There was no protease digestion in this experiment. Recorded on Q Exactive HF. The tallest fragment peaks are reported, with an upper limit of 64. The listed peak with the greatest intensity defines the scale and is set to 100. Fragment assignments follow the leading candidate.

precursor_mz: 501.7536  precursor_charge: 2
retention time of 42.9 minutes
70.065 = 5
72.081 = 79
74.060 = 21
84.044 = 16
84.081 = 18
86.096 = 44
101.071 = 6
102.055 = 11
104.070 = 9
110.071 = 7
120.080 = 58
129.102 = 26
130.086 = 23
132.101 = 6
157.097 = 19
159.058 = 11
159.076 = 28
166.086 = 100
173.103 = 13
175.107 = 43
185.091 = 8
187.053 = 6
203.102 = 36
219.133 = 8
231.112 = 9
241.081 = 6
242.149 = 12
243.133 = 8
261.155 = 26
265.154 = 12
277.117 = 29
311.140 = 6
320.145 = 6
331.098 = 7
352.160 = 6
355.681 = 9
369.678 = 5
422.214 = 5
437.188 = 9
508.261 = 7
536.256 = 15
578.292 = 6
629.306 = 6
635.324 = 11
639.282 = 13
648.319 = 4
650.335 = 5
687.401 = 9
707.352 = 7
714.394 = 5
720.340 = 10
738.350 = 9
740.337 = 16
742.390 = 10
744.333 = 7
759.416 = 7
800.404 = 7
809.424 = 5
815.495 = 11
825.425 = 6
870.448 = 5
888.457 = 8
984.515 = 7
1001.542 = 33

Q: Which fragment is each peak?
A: 72.081 [Imm-V], 74.060 [a1], 110.071 [Imm-H], 120.080 [Imm-F], 166.086 [y1], 175.107 [a2], 185.091 [b2-H2O], 203.102 [b2], 265.154 [y2], 311.140 [b6-H2O²⁺], 320.145 [b6²⁺], 369.678 [b7²⁺], 422.214 [internal ANHV], 437.188 [internal NANH], 639.282 [b6], 720.340 [b7-H2O], 738.350 [b7], 800.404 [y7]

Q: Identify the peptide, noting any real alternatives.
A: TTNANHVVF (95%)

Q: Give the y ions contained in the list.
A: y1, y2 and y7.

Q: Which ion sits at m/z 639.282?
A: m/z 639.282 represents b6, namely the first 6 residues (TTNANH), charge 1+.